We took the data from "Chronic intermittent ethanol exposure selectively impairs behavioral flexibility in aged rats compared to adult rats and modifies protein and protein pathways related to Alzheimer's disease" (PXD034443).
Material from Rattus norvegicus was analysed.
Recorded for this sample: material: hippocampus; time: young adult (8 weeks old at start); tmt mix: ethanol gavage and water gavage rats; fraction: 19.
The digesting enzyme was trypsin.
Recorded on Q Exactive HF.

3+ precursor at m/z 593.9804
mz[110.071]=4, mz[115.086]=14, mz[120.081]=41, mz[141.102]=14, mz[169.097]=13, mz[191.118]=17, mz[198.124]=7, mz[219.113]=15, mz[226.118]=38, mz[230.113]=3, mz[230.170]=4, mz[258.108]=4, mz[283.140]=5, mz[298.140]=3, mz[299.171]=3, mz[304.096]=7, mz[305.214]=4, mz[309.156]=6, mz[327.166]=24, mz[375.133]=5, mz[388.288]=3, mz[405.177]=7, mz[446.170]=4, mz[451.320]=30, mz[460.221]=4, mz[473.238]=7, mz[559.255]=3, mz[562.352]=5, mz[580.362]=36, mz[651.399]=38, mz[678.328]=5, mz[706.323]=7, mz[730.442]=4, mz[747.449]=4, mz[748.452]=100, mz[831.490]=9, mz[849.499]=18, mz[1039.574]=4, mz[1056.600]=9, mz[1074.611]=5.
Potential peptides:
1. FAADMGIPQTPAEK[+304.2071] 99%
Molecular formula: C73[13C]7H127N17[15N]2O24S
Bonds covered: 8 of 13
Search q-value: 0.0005
Protein: Isoaspartyl peptidase/L-asparaginase (Asrgl1, Q8VI04)
Measured neutral mass: 1778.919 Da
Residues the ladder does not order: F1-A2, A3-D4, M5-I7, P8-Q9
Labelled peaks: F immonium 120.081; PA-CO internal 141.102; PA internal 169.097; a2 191.118; PQ-CO internal 198.124; b2 219.113; PQ internal 226.118; QT internal 230.113; AAD internal 258.108; PAE internal 298.140; DMG internal 304.096; intact tag 305.214; PQT-H2O internal 309.156; PQT internal 327.166; ADMG internal 375.133; b4 405.177; y1 451.320; y2-H2O 562.352; y2 580.362; y3 651.399; a7 678.328; b7 706.323; y4-H2O 730.442; y4 748.452; y5-H2O 831.490; y5 849.499; y7-H2O 1056.600; y7 1074.611